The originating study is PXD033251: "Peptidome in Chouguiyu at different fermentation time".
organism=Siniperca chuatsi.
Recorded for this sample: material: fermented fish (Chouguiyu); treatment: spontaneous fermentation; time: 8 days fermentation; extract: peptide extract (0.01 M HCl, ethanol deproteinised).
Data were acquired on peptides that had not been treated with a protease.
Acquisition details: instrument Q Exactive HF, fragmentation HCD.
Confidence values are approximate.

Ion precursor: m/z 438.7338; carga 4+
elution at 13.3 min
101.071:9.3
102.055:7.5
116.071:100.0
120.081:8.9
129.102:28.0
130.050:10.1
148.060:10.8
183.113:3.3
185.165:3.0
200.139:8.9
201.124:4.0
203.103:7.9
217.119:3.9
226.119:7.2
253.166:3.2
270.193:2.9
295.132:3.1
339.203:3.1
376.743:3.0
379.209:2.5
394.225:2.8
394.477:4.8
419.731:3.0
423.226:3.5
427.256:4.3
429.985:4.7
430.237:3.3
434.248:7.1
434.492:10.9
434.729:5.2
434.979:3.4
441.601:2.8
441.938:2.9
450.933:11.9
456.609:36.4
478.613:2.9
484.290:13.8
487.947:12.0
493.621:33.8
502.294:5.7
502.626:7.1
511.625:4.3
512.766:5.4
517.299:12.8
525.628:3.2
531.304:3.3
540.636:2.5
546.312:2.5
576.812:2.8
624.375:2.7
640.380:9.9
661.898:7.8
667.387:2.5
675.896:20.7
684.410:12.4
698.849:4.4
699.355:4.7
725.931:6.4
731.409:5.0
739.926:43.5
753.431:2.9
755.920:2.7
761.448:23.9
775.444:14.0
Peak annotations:
m/z 148.060: y1
m/z 295.132: y2
m/z 419.731: y6 2+
m/z 512.766: y8 2+
m/z 576.812: y9 2+
m/z 423.226: y10 3+
m/z 698.849: y11 2+
m/z 130.050: y1-H2O
m/z 226.119: b2-NH3
m/z 339.203: b3-NH3
m/z 102.055: immonium E
m/z 120.081: immonium F
m/z 699.355: y11 2+ isotope
Peptide call: KNIEDKADRKKMFE
Estimated probability: 90%
Alternatives: none
PTMs: none
Mass error: +1.4 ppm
Share of listed intensity explained: 12%
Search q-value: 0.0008
Protein match: Troponin I (B9VJM2)
Position in protein: 156-169